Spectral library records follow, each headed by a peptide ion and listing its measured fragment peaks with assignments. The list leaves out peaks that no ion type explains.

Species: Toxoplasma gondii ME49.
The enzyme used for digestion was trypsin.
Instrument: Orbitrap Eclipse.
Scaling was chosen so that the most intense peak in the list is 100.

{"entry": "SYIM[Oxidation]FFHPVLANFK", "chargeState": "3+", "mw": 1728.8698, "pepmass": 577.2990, "mz": [110.071,120.080,129.102,130.086,136.075,147.112,169.134,197.128,223.108,251.103,261.128,267.150,294.181,295.144,408.228,432.202,463.266,479.262,592.350,683.852,788.469,925.526,1072.600], "I": [17,55,10,6,27,12,8,8,100,13,8,15,9,6,7,7,8,9,11,12,45,8,6], "annotation": ["immonium H","immonium F","y1-H2O","y1-NH3","immonium Y","y1","int. PV-CO","int. PV","a2","b2","int. IM[Oxidation]","int. FF-CO","y2","int. FF","y3","int. FFH","y8++","y4","y5","y11++","y7","y8","y9"]}
Confidence in the match: 99%

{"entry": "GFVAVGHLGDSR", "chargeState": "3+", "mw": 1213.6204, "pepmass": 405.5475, "mz": [86.096,88.039,110.071,112.087,120.081,143.118,158.092,167.093,171.113,175.119,177.102,195.088,205.097,223.155,228.134,245.125,251.150,262.151,294.156,304.167,308.172,342.675,365.194,371.186,411.711,417.173,420.720,423.199,434.200,456.239,505.771,530.257,547.284,684.340,724.332,741.362,840.428,911.467], "I": [6,3,18,1,85,28,2,10,21,10,92,24,27,5,1,5,6,100,9,4,9,24,10,23,2,2,15,7,32,17,3,2,54,11,2,54,11,6], "annotation": ["immonium L/I","immonium D","immonium H","immonium R-NH3","immonium F","int. VA-CO","y1-NH3","int. GH-CO","int. VA","y1","a2","int. GH","b2","int. HL-CO","int. AVG","y2-NH3","int. HL","y2","int. VGH","b3","int. GHL","y6++","int. AVGH","y7++","y8-H2O++","y4-NH3","y8++","int. HLGD","y4","y9++","y10++","y5-NH3","y5","y6","y7-NH3","y7","y8","y9"]}
Confidence in the match: 99%

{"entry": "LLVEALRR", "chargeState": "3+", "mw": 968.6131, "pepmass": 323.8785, "mz": [84.044,86.096,102.055,112.087,157.108,158.092,166.114,175.119,185.165,199.181,201.088,201.124,211.108,213.160,227.176,229.119,258.175,300.156,313.692,314.194,372.232,427.280,428.774,470.274,498.317,515.346,627.361,644.388,726.431], "I": [4,100,4,5,1,2,2,20,10,11,1,6,2,2,2,3,7,2,1,2,9,2,4,3,6,2,9,4,2], "annotation": ["immonium E-H2O","immonium L/I","immonium E","immonium R-NH3","y1-H2O","y1-NH3","y2++","y1","int. LV-CO","a2","int. EA","int. VE-CO","int. VE-H2O","int. LV","b2","int. VE","y4++","int. VEA","y5-H2O++","y2-NH3","y6++","y3-NH3","y7++","int. EALR","y4-NH3","y4","y5-NH3","y5","y6-NH3"]}
Confidence in the match: 99%

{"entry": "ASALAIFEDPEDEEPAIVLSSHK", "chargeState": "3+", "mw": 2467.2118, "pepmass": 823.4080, "mz": [120.080,129.102,147.112,157.132,169.097,185.128,199.107,212.102,227.103,230.113,233.166,256.165,261.159,272.160,277.119,315.203,325.187,342.131,343.197,386.239,392.145,396.224,414.235,457.154,458.235,471.171,476.285,505.231,527.319,571.321,600.213,670.389,766.886,775.889,783.472,833.404,854.512,897.915,900.441,933.554,951.563,971.460,1027.998,1062.604,1063.513,1080.603,1209.649,1324.675,1453.726,1550.766,1665.792], "I": [22,8,6,5,6,8,5,36,8,16,7,9,6,5,6,11,15,17,24,11,19,14,28,6,19,13,9,5,10,18,12,29,11,65,14,12,7,6,36,8,100,21,13,6,9,22,17,19,9,37,9], "annotation": ["immonium F","y1-H2O","y1","int. AL-CO","int. PA","int. AL","int. PE-CO","b3-H2O","int. PE","b3","int. IF-CO","int. ALA","int. IF","int. SAL","int. FE","a4","b4-H2O","int. EDP","b4","a5","int. FED","b5-H2O","b5","int. DPED","y4","int. EDPE","y9++","int. IFED","b6","y5","int. PEDEE","y6","y14-H2O++","y14++","y7","y15++","y8","y16++","b9-H2O","y9-H2O","y9","y17++","y18++","y10-H2O","y19++","y10","y11","y12","y13","y14","y15"]}
Confidence in the match: 99%

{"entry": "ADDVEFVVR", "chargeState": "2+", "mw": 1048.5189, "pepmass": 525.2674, "mz": [84.044,88.039,102.055,120.080,159.076,175.119,187.071,274.189,284.090,302.099,373.257,512.199,520.324,649.367,748.437,863.460,978.484], "I": [24,28,10,22,19,22,33,7,11,51,12,11,56,100,37,58,10], "annotation": ["immonium E-H2O","immonium D","immonium E","immonium F","a2","y1","b2","y2","b3-H2O","b3","y3","b5-H2O","y4","y5","y6","y7","y8"]}
Confidence in the match: 99%

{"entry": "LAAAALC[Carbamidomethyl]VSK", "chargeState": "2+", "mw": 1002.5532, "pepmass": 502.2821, "mz": [84.080,86.096,129.101,147.112,157.133,185.128,234.144,256.164,493.242,606.325,677.366,748.402,819.438,890.465], "I": [11,100,26,11,26,30,7,14,9,12,24,18,40,15], "annotation": ["immonium K-NH3","immonium L/I","y1-H2O","y1","a2","b2","y2","b3","y4","y5","y6","y7","y8","y9"]}
Confidence in the match: 99%